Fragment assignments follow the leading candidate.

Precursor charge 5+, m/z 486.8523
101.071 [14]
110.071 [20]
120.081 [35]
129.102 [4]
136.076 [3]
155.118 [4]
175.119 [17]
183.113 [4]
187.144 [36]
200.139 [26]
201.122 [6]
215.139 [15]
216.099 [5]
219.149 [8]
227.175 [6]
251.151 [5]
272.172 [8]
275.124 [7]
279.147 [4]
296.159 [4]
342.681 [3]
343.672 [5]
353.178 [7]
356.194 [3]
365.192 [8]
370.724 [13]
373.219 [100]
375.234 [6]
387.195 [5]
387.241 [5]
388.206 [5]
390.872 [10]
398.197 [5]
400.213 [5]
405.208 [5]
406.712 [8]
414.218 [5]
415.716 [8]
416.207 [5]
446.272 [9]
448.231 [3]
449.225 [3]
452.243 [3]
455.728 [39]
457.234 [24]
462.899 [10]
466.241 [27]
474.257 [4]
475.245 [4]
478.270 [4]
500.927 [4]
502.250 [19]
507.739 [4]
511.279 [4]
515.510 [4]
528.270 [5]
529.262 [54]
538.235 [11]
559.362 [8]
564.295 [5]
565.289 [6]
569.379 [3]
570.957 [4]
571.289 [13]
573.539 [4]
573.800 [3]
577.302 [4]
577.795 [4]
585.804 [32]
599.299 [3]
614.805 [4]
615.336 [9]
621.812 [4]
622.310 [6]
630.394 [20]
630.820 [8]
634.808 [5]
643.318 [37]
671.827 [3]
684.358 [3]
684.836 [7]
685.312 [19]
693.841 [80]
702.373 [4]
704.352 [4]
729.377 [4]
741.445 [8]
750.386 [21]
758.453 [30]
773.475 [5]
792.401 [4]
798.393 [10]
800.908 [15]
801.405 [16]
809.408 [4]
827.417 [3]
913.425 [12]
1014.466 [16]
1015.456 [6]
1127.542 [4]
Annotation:
  175.12 y1
  373.22 y3
  387.20 y6++
  455.73 y7++
  529.26 y8++
  353.18 y8+++
  585.80 y9++
  390.87 y9+++
  643.32 y10++
  693.84 y11++
  462.90 y11+++
  750.39 y12++
  800.91 y13++
  365.19 b3
  502.25 b4
  615.34 b5
  702.37 b6
  415.72 b7++
  466.24 b8++
  630.82 b11++
  356.19 y3-NH3
  634.81 y10-NH3++
  684.84 y11-H2O++
  792.40 y13-NH3++
  684.36 b6-H2O
  342.68 b6-H2O++
  406.71 b7-H2O++
  457.23 b8-H2O++
  621.81 b11-H2O++
  622.31 b11-NH3++
  200.14 a2
  474.26 a4
  183.11 internal IS-H2O
  187.14 internal TL-CO
  201.12 internal IS
  215.14 internal TL
  216.10 internal SQ
  251.15 internal LH
  275.12 internal HH
  388.21 internal LHH
  538.24 internal HRED
  101.07 imm(Q)
  110.07 imm(H)
  120.08 imm(F)
  801.41 y13++ 13C
Proposed peptide: NLHHISQTLTDLFHREDPTR [confident, 99%]
Calculated mass: 2429.2200 Da
Error: +2.1 ppm
Matched intensity: 69%
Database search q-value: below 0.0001
Species: Akkermansia muciniphila
Observed mass: 2429.225 Da
Order not fixed by the main ion series: N1-H3, R15-D17, P18-T19

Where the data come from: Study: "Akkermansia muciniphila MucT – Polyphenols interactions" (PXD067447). organism=Akkermansia muciniphila ATCC BAA-835. Experimental condition: strain: MucT (ATCC BAA-835); material: cells; medium: basal medium; treatment: vehicle control; time: 21 h. Proteins were digested with trypsin. Fragment spectra were generated by HCD and measured on Orbitrap Exploris 480.